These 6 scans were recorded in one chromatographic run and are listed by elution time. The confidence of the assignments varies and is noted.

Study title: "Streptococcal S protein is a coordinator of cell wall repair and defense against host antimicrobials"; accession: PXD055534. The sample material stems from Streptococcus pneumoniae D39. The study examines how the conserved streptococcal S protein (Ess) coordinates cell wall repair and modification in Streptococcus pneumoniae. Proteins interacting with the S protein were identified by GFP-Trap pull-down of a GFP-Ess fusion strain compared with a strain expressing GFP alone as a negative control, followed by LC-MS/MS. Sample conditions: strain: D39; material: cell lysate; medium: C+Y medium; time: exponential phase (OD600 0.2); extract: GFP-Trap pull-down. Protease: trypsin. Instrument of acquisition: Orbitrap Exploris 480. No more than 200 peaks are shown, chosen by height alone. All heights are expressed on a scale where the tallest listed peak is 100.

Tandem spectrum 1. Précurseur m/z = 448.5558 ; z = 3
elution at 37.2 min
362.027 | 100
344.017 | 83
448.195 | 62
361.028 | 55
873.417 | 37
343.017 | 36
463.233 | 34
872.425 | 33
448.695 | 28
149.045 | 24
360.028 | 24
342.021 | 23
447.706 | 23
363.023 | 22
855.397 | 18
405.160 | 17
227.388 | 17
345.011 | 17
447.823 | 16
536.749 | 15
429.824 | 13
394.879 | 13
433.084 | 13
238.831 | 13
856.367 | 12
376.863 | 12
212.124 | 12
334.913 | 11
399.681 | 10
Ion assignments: -
Call: none found

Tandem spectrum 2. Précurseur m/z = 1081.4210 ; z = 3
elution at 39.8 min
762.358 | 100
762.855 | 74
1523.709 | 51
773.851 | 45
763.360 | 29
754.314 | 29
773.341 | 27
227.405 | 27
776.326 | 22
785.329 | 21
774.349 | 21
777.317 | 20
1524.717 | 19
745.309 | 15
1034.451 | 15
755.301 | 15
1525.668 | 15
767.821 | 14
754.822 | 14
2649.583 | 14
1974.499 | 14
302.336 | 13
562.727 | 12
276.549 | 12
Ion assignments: -
Call: no confident match

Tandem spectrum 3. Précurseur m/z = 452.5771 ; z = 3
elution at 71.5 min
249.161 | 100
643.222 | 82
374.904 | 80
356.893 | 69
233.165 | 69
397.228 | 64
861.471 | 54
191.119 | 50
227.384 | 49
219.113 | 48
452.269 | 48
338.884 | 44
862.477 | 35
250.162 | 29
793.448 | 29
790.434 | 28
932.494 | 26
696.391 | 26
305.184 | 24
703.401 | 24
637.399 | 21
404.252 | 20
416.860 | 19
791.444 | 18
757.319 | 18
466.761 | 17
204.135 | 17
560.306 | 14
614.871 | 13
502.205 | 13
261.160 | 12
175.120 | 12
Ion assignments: 404.252 -> y3 | 703.401 -> y6 | 790.434 -> y7 | 861.471 -> y8 | 466.761 -> y9^2 | 249.161 -> a2 | 250.162 -> a2 13C | 791.444 -> y7 13C | 862.477 -> y8 13C
Call: YIFAASGELKEK (90%)
Explained intensity: 28%
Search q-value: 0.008
Order not fixed by the main ion series: Y1-F3, G7-L9, K10-K12

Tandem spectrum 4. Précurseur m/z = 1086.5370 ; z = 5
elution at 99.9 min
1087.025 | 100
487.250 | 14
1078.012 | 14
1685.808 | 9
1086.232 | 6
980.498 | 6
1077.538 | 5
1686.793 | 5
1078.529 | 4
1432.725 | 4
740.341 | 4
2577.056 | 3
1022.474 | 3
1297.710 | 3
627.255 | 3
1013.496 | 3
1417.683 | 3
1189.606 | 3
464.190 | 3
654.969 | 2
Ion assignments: -
Call: not identified

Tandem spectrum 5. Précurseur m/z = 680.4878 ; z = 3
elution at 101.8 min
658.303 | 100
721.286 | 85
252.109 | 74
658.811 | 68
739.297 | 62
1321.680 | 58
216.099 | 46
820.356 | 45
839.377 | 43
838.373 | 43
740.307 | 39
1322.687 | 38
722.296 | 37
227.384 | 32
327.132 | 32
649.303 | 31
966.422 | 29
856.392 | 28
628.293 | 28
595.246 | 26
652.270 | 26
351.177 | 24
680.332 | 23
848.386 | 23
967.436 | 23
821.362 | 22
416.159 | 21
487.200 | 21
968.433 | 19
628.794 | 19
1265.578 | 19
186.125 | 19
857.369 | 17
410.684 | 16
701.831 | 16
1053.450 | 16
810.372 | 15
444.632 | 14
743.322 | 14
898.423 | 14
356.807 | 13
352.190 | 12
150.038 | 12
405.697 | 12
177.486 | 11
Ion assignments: -
Call: unassigned

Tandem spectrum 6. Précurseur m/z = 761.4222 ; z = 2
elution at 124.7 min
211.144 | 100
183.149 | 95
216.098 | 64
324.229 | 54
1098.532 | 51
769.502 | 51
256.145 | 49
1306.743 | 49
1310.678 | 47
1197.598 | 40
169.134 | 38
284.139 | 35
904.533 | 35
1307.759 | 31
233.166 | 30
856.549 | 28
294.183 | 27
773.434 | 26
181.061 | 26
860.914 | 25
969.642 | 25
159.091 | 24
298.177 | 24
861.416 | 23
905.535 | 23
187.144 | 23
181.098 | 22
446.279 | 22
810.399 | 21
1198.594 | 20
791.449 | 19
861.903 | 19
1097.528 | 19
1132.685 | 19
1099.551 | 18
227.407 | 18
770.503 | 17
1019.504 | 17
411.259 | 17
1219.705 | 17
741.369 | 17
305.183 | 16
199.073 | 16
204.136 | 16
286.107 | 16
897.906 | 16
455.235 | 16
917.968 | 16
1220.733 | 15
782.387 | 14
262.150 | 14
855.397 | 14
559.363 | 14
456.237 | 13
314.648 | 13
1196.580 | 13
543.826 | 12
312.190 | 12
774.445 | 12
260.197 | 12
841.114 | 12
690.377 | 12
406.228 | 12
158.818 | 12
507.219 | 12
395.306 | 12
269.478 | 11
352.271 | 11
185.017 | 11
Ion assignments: 260.197 -> y2 | 446.279 -> y3 | 559.363 -> y4 | 769.502 -> y6 | 856.549 -> y7 | 1132.685 -> y9 | 1219.705 -> y10 | 1306.743 -> y11 | 216.098 -> b2 | 199.073 -> b2-17 | 286.107 -> b3-17 | 159.091 -> W immonium | 770.503 -> y6 13C
Call: SQSSYLSPLLWLK (90%)
Explained intensity: 20%
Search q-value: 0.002
Order not fixed by the main ion series: S1-Q2, Y5-L6, P8-L9, L12-K13